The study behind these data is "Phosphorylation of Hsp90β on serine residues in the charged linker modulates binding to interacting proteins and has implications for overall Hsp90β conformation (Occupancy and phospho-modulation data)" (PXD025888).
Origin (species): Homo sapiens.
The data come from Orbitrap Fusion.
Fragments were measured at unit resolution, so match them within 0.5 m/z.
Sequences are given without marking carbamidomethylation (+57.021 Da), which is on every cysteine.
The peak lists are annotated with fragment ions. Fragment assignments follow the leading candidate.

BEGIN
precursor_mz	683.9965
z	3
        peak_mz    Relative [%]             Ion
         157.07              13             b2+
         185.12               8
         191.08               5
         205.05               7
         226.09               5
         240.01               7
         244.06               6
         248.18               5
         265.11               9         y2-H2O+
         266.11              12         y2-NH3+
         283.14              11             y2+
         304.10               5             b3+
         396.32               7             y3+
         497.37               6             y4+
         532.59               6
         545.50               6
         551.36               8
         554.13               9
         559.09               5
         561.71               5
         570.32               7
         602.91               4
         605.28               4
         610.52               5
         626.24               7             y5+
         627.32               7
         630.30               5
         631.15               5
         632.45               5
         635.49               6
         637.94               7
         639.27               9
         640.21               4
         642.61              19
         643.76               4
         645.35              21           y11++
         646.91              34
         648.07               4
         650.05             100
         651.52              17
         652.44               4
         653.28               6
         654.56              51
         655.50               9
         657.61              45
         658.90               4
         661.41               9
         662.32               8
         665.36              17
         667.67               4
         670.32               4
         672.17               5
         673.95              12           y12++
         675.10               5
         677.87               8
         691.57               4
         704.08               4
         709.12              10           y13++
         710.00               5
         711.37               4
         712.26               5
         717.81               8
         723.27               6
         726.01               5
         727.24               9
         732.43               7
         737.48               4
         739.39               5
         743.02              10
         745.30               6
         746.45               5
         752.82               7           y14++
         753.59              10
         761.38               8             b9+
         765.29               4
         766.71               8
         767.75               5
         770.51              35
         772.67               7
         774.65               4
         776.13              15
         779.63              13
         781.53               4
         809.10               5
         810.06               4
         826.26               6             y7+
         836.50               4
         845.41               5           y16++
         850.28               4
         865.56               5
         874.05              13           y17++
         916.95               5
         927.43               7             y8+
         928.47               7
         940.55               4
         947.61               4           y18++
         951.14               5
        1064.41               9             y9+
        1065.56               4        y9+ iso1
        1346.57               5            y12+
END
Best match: GVM(ox)GGQSAGPQHTEAETIQK(+8) [99%]
Mass error: +0.0 ppm
Intensity explained: 20%
Protein match: General vesicular transport factor p115 (USO1, O60763)
Taxon: Homo sapiens